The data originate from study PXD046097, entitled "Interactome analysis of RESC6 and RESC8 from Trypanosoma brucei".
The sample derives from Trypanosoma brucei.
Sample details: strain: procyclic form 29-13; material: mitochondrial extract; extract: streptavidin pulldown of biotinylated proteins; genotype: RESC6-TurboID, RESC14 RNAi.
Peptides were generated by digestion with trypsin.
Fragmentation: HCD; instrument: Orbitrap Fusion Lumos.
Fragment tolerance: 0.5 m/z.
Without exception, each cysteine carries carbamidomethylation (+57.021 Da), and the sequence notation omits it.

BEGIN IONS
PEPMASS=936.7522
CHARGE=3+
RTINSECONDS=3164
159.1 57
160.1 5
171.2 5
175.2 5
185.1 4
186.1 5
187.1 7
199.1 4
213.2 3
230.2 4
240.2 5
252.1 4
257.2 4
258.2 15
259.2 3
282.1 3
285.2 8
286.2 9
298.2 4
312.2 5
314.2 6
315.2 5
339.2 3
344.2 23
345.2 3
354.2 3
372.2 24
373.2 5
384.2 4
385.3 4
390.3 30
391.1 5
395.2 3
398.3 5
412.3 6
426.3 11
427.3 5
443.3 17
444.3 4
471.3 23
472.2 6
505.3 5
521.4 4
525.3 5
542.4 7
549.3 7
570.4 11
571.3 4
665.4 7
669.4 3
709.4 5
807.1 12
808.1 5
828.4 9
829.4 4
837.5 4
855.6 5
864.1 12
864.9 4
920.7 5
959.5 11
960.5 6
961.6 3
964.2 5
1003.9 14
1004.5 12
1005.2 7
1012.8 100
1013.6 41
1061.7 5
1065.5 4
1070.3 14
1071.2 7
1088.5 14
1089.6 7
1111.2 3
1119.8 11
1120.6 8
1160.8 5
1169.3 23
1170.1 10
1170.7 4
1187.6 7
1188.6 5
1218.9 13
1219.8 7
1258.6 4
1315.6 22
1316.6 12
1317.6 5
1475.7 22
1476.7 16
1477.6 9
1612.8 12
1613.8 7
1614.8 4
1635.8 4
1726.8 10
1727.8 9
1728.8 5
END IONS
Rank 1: GGAWVVVDPSIN[+0.9840]HCGAVEMYCDGSAR, 0.55; GGAWVVVDPSINHCGAVEMYCDGSAR with an M+1 precursor, 0.30; other, 0.15
From protein: Acetyl-CoA carboxylase, putative (Tb08.10K10.720, Q57YR7); Residues: 1942-1967; Taxon: Trypanosoma brucei
Peak identities for the first candidate: 159.1 imm. W, 175.2 y1, 186.1 b3, 344.2 a4, 354.2 b4-18, 372.2 b4, 390.3 y4, 391.1 y4+i, 443.3 a5, 471.3 b5, 472.2 b5+i, 505.3 y5, 542.4 a6, 570.4 b6, 571.3 b6+i, 665.4 y6, 669.4 b7, 807.1 y14(2+), 828.4 y7, 829.4 y7+i, 959.5 y8, 960.5 y8+i, 1012.8 y18(2+), 1070.3 y19(2+), 1088.5 y9, 1089.6 y9+i, 1119.8 y20(2+), 1187.6 y10, 1188.6 y10+i, 1218.9 y22(2+), 1258.6 y11, 1315.6 y12, 1316.6 y12+i, 1475.7 y13 or b14-18, 1612.8 y14, 1613.8 y14+i